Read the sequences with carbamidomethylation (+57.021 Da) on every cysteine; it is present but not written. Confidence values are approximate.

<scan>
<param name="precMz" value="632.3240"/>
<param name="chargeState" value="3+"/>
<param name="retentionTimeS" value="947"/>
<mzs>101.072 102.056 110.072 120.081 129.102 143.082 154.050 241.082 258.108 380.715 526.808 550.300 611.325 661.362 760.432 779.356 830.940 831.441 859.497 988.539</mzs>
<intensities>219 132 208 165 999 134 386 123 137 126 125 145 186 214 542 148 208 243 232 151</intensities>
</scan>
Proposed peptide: SM(+15.99)KDTSIQEVVSRPSSK (very likely, 90%)
Modified residues: oxidation on M2
Formula: C77H135N23O30S
Calculated mass: 1893.9466 Da
Matched intensity: 67%
Cleavages seen: 6 of 16
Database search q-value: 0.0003
Protein: MAP7 domain-containing protein 3 (MAP7D3, Q8IWC1)
Explained peaks: 129.102: y1-H2O | 760.432: y7 | 831.441: y15++ iso1 | 859.497: y8 | 101.072: immonium Q | 661.362: y6 | 830.940: y15++ | 988.539: y9 | 779.356: b7 | 102.056: immonium E | 380.715: y7++

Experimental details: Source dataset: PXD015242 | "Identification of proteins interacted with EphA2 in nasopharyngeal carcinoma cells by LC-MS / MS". Material from Homo sapiens was analysed. Recorded for this sample: strain: 5-8F nasopharyngeal carcinoma cell line; material: cell lysate; health: nasopharyngeal carcinoma; extract: anti-EphA2 co-immunoprecipitate, SDS-PAGE in-gel tryptic digest. Digested with trypsin. Fragmentation: HCD; instrument: Q Exactive.